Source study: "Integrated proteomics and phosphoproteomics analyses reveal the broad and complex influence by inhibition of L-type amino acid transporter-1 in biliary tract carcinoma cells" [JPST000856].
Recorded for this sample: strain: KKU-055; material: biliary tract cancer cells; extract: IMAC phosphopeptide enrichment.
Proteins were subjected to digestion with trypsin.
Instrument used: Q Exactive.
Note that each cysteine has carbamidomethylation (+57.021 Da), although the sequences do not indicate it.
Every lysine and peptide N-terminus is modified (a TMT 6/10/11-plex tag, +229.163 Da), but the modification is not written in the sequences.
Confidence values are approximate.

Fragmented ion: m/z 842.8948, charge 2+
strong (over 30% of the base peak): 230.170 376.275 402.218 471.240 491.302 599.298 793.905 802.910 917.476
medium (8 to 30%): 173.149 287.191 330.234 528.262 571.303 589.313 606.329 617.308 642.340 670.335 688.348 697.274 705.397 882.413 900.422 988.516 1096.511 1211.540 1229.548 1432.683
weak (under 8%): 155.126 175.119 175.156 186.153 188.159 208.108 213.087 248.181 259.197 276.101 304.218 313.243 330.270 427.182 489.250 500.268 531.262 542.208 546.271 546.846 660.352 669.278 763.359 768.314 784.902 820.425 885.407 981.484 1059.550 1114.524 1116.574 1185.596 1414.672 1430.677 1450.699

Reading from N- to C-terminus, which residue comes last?
Lysine, K.

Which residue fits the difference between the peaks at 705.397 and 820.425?
Gap of 115.028 observed, consistent with residue mass 115.027 for aspartate (D).

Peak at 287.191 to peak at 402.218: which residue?
With a residue mass of 115.027, aspartate (D) matches the gap of 115.027.

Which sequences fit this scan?
GDS[+79.9663]GAAPDVDDK (0.99)

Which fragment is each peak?
213.087: int(PD), 230.170: whole tag, 259.197: a1, 287.191: b1, 376.275: y1, 402.218: b2, 427.182: int(PDVD), 471.240: b3-H3PO4, 491.302: y2, 528.262: b4-H3PO4, 542.208: int(PDVDD), 599.298: b5-H3PO4, 606.329: y3, 669.278: a5, 670.335: b6-H3PO4, 697.274: b5, 705.397: y4, 768.314: b6, 793.905: precursor-H3PO4²⁺, 820.425: y5, 882.413: b8-H3PO4, 917.476: y6, 981.484: b9-H3PO4, 988.516: y7, 1059.550: y8, 1096.511: b10-H3PO4, 1116.574: y9, 1185.596: y10-H3PO4, 1211.540: b11-H3PO4

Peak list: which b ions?
b1, b2, b5 and b6.

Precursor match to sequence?
Against the calculated m/z of 842.8952, the error is -0.5 ppm.